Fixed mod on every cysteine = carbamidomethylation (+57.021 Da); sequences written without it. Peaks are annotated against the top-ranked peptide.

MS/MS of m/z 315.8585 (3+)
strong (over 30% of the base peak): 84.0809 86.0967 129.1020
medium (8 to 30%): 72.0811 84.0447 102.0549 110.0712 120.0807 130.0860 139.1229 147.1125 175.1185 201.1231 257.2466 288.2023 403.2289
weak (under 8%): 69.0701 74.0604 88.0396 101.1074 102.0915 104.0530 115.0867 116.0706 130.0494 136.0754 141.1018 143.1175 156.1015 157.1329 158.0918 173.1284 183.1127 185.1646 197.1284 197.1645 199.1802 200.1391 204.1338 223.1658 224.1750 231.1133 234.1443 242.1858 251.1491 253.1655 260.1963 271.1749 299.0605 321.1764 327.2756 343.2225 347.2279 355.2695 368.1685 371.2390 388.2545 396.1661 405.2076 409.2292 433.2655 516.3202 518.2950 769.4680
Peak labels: 147.1125 -> y1, 74.0604 -> y1++, 260.1963 -> y2, 347.2279 -> y3, 242.1858 -> b2, 355.2695 -> b3, 129.1020 -> y1-H2O, 130.0860 -> y1-NH3, 224.1750 -> b2-H2O, 234.1443 -> b4-NH3++, 101.1074 -> a1, 327.2756 -> a3, 84.0447 -> imm(E-H2O), 84.0809 -> imm(K-NH3), 86.0967 -> imm(L/I), 88.0396 -> imm(D), 102.0549 -> imm(E)
ID: KILEDSLK (confidence 0.99)
Modified residues: none; Formula: C42H76N10O14; Monoisotopic mass: 944.5542 Da; Precursor error: -0.6 ppm; Cleavages seen: 5 of 7; Protein match: Receptor expression-enhancing protein (A0A3Q0KJR0); Protein positions: 9-16; Protein's organism: Schistosoma mansoni; Precursor neutral mass: 944.554 Da

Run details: The biological material was derived from Schistosoma mansoni. The sample: material: male posterior third (back end); time: adult, 45 days after mouse infection; sex: male. The protease here was trypsin.